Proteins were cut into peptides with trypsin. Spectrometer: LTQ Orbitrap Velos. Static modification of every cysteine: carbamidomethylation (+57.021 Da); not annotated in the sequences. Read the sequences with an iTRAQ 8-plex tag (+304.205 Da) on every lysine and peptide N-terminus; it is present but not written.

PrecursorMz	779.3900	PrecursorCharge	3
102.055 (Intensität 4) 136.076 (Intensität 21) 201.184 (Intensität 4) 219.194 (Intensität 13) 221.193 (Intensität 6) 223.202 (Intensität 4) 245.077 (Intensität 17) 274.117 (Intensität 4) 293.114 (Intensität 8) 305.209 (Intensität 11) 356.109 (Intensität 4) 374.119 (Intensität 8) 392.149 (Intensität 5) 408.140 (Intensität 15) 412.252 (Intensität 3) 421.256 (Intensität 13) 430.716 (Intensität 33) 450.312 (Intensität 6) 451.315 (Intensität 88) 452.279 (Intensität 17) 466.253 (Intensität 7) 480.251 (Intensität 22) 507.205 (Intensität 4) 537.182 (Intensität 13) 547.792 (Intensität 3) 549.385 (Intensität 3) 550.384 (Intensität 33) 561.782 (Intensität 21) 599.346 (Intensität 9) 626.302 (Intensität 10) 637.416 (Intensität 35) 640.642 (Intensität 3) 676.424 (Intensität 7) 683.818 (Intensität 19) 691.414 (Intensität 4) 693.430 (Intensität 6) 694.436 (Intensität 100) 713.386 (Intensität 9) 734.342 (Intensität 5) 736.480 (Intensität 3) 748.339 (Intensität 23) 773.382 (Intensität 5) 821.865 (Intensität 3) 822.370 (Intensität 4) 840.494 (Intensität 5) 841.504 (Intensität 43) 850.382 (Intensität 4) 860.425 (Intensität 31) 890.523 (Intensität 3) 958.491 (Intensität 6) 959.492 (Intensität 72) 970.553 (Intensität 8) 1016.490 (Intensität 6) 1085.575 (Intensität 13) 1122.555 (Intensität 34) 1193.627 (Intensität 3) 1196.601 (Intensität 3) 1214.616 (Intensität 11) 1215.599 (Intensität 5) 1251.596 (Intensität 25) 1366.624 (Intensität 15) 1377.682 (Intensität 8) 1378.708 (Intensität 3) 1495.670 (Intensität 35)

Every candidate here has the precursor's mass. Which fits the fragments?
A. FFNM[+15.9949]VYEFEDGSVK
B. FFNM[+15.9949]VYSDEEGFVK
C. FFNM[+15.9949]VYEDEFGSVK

C

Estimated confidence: high, 99%
Explained peaks: y4 = 694.436, y1 = 451.315, b5 = 959.492, y5 = 841.504, b9 = 1495.670, y3 = 637.416, b6 = 1122.555, y2 = 550.384, b4 = 860.425, b7 = 1251.596, immonium Y = 136.076, internal ED = 245.077, b1 = 452.279, b8 = 1366.624, internal YED = 408.140, y5^2 = 421.256, y7 = 1085.575, internal YEDE = 537.182, y8 = 1214.616, tag ion = 305.209, b2 = 599.346, b3 = 713.386, y9 = 1377.682, y6 = 970.553, internal EDE = 374.119, internal YE = 293.114, y4-H2O = 676.424, precursor-H2O^3 = 773.382, immonium E = 102.055, internal EDE-H2O = 356.109, internal VYED = 507.205, y8-H2O = 1196.601, y5-H2O^2 = 412.252